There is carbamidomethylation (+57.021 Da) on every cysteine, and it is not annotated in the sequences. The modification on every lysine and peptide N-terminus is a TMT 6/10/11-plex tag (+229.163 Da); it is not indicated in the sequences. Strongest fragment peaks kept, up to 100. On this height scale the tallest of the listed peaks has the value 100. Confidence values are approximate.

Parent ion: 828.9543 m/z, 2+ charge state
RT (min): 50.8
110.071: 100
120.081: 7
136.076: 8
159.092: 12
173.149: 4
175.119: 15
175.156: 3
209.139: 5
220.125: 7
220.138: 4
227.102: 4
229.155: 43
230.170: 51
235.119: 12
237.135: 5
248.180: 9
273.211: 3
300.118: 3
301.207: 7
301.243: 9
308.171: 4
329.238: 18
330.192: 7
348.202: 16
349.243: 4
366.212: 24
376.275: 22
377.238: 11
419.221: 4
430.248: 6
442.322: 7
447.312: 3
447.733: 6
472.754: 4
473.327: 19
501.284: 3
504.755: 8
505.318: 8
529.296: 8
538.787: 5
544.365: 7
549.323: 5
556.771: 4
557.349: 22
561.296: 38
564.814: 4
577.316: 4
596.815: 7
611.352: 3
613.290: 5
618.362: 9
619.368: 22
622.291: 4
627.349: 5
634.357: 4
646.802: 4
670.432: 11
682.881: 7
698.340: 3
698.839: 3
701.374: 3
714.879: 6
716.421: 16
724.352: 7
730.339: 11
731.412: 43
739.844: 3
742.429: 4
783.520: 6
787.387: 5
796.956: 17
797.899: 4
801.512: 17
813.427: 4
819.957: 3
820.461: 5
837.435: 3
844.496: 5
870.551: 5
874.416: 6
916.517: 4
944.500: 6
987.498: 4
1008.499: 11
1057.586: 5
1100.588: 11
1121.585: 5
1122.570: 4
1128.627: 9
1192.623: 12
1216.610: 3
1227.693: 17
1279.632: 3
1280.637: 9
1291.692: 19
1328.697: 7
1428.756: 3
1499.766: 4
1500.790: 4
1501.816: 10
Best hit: AEFM(+15.99)LGNIAVHPL
Match probability: 0.99
Monoisotopic mass: 1655.8908 Da; Error: +2.0 ppm; Explained intensity: 40%; Bond coverage: 10 of 12; Protein's organism: Oceanidesulfovibrio marinus; Termini: one end was not made by the enzyme; Order not shown by the fragments: G6-N7, P12-L13
Assigned peaks: 229.155: y2 | 366.212: y3 | 820.461: y8 | 301.207: b1 | 430.248: b2 | 577.316: b3 | 724.352: b4 | 837.435: b5 | 1008.499: b7 | 1121.585: b8 | 1192.623: b9 | 1291.692: b10 | 1428.756: b11 | 714.879: b11 2+ | 348.202: y3-H2O | 916.517: y9-NH3 | 944.500: b7-CH4SO | 1057.586: b8-CH4SO | 1128.627: b9-CH4SO | 1227.693: b10-CH4SO | 273.211: a1 | 549.323: a3 | 796.956: precursor-CH4SO 2+ | 308.171: int(AVH) | 110.071: imm(H) | 120.081: imm(F) | 230.170: cleaved tag

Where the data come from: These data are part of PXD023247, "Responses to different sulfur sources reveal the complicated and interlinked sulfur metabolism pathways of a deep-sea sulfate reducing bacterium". The biological source of the sample is Oceanidesulfovibrio marinus. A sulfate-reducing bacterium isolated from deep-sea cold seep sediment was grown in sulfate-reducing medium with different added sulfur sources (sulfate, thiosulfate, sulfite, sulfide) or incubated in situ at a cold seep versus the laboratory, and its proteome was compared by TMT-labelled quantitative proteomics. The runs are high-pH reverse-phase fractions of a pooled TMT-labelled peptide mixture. Sample details: run type: fraction series; strain: CS1; material: cells. Digestion protease: trypsin. The instrument in this experiment was Q Exactive Plus; ions were fragmented by HCD.